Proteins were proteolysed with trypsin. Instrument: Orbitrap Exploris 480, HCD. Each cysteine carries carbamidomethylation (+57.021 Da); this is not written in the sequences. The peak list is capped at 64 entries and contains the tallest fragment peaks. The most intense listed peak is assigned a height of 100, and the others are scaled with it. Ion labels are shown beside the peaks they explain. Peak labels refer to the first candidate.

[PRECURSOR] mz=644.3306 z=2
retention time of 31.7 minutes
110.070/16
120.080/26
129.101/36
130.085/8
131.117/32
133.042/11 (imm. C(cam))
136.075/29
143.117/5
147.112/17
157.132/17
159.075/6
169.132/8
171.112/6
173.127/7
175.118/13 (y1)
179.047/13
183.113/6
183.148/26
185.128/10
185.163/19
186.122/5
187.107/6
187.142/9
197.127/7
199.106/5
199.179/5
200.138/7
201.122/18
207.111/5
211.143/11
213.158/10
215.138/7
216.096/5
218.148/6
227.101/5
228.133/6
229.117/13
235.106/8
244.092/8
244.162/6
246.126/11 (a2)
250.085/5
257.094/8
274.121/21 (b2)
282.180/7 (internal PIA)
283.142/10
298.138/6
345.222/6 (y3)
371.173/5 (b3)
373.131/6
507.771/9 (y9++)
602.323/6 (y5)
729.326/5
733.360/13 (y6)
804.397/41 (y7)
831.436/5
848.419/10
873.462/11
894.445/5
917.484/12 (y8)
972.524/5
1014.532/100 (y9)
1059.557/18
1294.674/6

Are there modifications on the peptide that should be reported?
No, nothing to report.

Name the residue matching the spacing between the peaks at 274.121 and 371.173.
They sit 97.052 apart, and that matches proline (P) (residue mass 97.053).

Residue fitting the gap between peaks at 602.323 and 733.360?
The gap is 131.037, which matches methionine (M), residue mass 131.040.

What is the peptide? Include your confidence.
ICPIAMEQGLR (0.99)

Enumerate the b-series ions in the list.
b2 and b3.